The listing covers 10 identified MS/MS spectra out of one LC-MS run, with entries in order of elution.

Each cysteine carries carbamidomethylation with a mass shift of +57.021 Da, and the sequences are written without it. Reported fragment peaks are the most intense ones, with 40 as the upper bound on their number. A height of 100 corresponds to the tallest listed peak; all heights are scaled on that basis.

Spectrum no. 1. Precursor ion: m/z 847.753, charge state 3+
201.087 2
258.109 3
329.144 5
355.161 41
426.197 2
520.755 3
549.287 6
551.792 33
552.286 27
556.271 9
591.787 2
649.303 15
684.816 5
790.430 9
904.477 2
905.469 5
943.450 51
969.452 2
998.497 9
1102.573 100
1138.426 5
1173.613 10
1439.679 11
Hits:
  AEQSAKAEQPAADAAPTNGALATTEK (90%)
Calculated monoisotopic mass: 2540.2354 Da
Share of listed intensity explained: 86%
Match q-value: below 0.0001
Taxon: Pseudomonas putida
Order not fixed by the main ion series: A1-E2, S4-Q9, P16-T17, G19-L21, A22-K26
Explained peaks: 1102.573 is y11, 943.450 is b9, 355.161 is internal-EQP, 551.792 is y11(2+), 649.303 is b13(2+), 1439.679 is b15, 1173.613 is y12, 556.271 is b11(2+), 790.430 is y8, 549.287 is y5, 684.816 is b14(2+), 329.144 is b3, 520.755 is b10(2+), 258.109 is internal-EQ, 904.477 is y9, 426.197 is internal-AEQP, 201.087 is b2, 591.787 is b12(2+)

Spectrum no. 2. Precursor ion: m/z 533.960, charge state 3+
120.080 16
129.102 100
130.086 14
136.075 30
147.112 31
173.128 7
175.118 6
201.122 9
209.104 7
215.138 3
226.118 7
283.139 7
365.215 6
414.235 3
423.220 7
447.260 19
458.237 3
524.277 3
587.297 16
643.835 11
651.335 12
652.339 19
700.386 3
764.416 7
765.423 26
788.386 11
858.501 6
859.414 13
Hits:
  VTLLADKAGQAEVER (90%)
Calculated monoisotopic mass: 1598.8628 Da
Share of listed intensity explained: 18%
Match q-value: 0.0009
Taxon: Pseudomonas putida
Order not fixed by the main ion series: V1-T2, A5-K7, G9-E14
Explained peaks: 587.297 is y11(2+), 859.414 is y8, 788.386 is y7, 643.835 is y12(2+), 201.122 is b2, 173.128 is a2, 175.118 is y1

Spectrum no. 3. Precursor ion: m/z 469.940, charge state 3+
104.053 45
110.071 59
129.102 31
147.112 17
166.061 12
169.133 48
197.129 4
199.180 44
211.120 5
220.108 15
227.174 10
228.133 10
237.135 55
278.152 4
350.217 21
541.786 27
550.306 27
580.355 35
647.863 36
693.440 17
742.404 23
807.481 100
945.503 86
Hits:
  ILVHPDKDLVMK (99%)
Calculated monoisotopic mass: 1406.7956 Da
Share of listed intensity explained: 60%
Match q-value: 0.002
Taxon: Pseudomonas putida
Order not fixed by the main ion series: P5-V10
Explained peaks: 945.503 is y8, 110.071 is imm. H, 237.135 is internal-VH, 104.053 is imm. M, 199.180 is a2, 647.863 is y11(2+), 129.102 is y1-18, 541.786 is y9(2+), 350.217 is internal-LVH, 147.112 is y1, 227.174 is b2, 278.152 is y2

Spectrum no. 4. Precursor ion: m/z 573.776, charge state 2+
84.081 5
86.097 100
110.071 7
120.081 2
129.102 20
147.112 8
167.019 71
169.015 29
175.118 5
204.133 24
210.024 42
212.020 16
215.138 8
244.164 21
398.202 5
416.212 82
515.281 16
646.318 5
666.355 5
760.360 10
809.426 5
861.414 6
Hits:
  GDLTNMVPDGK (99%)
Calculated monoisotopic mass: 1145.5387 Da
Share of listed intensity explained: 59%
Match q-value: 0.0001
Taxon: Pseudomonas putida
Order not fixed by the main ion series: G1-L3, P8-D9
Explained peaks: 86.097 is imm. L/I, 416.212 is y4, 204.133 is y2, 129.102 is y1-18, 515.281 is y5, 760.360 is y7, 215.138 is internal-LT, 147.112 is y1, 861.414 is y8, 84.081 is imm. K-17, 398.202 is y4-18, 646.318 is y6

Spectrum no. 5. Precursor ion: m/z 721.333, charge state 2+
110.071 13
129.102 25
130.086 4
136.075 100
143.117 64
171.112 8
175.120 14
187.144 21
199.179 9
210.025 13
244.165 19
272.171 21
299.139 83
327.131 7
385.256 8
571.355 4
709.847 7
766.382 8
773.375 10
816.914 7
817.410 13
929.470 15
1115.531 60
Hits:
  YYGENDESVLPR (99%)
Calculated monoisotopic mass: 1440.6521 Da
Share of listed intensity explained: 59%
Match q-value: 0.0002
Taxon: Pseudomonas putida
Order not fixed by the main ion series: G3-E4, N5-E7, S8-V9
Explained peaks: 136.075 is imm. Y, 299.139 is a2, 1115.531 is y10, 272.171 is y2, 929.470 is y8, 175.120 is y1, 385.256 is y3, 327.131 is b2, 571.355 is y5

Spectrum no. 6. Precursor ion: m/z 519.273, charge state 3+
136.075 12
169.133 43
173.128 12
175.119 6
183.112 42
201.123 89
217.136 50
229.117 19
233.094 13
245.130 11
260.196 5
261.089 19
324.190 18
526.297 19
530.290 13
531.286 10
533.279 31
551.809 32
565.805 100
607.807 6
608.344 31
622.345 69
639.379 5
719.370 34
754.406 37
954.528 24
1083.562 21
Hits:
  EVLMESIDIHELK (99%)
Calculated monoisotopic mass: 1554.7963 Da
Share of listed intensity explained: 48%
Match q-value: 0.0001
Taxon: Pseudomonas putida
Order not fixed by the main ion series: E1-V2, S6-I7, H10-E11, L12-K13
Explained peaks: 201.123 is a2, 217.136 is internal-LM-28, 754.406 is y6, 533.279 is y9-18(2+), 954.528 is y8, 1083.562 is y9, 261.089 is internal-ME, 526.297 is y4, 229.117 is b2, 324.190 is b3-18, 233.094 is internal-ME-28, 245.130 is internal-LM, 607.807 is y10(2+), 639.379 is y5, 260.196 is y2

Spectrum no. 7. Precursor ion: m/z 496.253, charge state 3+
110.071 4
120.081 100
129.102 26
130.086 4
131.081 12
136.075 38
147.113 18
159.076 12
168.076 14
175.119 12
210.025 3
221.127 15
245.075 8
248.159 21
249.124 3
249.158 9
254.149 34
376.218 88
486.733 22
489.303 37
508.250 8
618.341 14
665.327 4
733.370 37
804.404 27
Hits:
  GTLYTFADEIGATK (99%)
Calculated monoisotopic mass: 1485.7351 Da
Share of listed intensity explained: 87%
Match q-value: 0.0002
Taxon: Pseudomonas putida
Order not fixed by the main ion series: G1-T2, L3-F6, G11-A12
Explained peaks: 120.081 is imm. F, 376.218 is y4, 136.075 is imm. Y, 489.303 is y5, 733.370 is y7, 254.149 is b3-18, 804.404 is y8, 129.102 is y1-18, 248.159 is y2, 147.113 is y1, 221.127 is internal-TF-28, 618.341 is y6, 131.081 is a2, 159.076 is b2, 245.075 is internal-DE, 665.327 is b6-18, 130.086 is y1-17, 249.124 is internal-TF

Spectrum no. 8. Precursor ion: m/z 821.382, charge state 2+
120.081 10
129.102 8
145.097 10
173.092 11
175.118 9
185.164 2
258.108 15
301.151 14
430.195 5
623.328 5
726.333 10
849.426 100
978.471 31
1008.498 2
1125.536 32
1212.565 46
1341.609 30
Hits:
  TAQESFEPEAFMVR (99%)
Calculated monoisotopic mass: 1640.7505 Da
Share of listed intensity explained: 96%
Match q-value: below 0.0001
Taxon: Pseudomonas putida
Order not fixed by the main ion series: T1-A2, P8-E9, A10-V13
Explained peaks: 849.426 is y7, 1212.565 is y10, 1125.536 is y9, 978.471 is y8, 1341.609 is y11, 258.108 is internal-QE, 301.151 is b3, 173.092 is b2, 726.333 is y12-18(2+), 145.097 is a2, 120.081 is imm. F, 175.118 is y1, 430.195 is b4, 623.328 is y5

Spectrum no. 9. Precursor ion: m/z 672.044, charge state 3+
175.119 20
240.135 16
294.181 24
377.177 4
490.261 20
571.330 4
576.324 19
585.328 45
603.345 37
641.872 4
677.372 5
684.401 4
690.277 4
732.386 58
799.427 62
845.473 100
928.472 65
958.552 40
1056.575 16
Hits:
  VRIDSLDEKILELISDR (99%)
Calculated monoisotopic mass: 2013.1106 Da
Share of listed intensity explained: 90%
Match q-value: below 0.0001
Taxon: Pseudomonas putida
Order not fixed by the main ion series: V1-L6, S15-D16
Explained peaks: 845.473 is y7, 928.472 is b8, 799.427 is b7, 732.386 is y6, 585.328 is b10(2+), 958.552 is y8, 603.345 is y5, 175.119 is y1, 490.261 is y4, 576.324 is b10-18(2+), 1056.575 is b9, 377.177 is y3, 641.872 is b11(2+), 684.401 is b6

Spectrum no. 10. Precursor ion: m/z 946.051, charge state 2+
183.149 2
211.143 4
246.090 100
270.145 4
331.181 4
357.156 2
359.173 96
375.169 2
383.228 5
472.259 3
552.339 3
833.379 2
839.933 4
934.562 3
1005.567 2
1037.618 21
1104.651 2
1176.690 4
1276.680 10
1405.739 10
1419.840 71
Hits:
  MNIIPTAIPEVLIIEPK (90%)
Calculated monoisotopic mass: 1890.0900 Da
Share of listed intensity explained: 89%
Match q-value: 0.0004
Taxon: Pseudomonas putida
Order not fixed by the main ion series: M1-N2, P5-I8, P9-K17
Explained peaks: 246.090 is b2, 359.173 is b3, 1419.840 is y13, 1037.618 is y9, 383.228 is internal-IPTA, 270.145 is internal-PTA, 211.143 is internal-IP, 331.181 is a3, 472.259 is b4, 552.339 is internal-PEVLI, 183.149 is internal-IP-28

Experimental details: Sample source (organism): Pseudomonas putida KT2440. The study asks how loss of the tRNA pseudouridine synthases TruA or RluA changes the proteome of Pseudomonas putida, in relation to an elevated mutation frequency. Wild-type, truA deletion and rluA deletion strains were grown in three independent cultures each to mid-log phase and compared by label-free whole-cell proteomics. Experimental condition: strain: PaW85 (KT2440 isogenic); material: whole cells; genotype: wild type; medium: M9 glucose + casamino acids; time: mid-log phase. The digest was prepared with trypsin. MS used: LTQ Orbitrap XL.